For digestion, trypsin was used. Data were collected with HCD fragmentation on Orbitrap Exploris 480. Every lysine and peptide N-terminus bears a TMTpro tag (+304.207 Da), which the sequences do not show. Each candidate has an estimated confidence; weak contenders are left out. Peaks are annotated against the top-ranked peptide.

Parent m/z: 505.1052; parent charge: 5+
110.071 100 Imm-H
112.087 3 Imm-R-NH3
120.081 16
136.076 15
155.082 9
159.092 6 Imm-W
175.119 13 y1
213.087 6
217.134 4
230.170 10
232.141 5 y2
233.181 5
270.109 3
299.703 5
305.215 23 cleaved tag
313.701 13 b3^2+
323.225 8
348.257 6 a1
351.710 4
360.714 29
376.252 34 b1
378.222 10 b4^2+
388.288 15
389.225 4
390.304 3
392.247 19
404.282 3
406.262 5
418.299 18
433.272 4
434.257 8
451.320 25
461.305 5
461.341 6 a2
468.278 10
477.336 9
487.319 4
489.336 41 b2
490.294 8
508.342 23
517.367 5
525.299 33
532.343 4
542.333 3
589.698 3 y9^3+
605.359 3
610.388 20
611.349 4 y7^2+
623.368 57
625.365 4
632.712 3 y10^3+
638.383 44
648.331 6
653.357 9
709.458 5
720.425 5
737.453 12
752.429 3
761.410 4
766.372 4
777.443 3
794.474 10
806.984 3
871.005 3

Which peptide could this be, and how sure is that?
ALHELKLEEWKGR (0.99)

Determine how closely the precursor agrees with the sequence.
The error is -4.0 ppm, given a calculated m/z of 505.1072.

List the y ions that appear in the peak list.
y1, y2, y7, y9 and y10.

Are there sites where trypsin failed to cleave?
missed=2; after K6 and K11.

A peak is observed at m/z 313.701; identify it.
The peak at m/z 313.701 is b3^2+: the first 3 residues (ALH), charge 2+.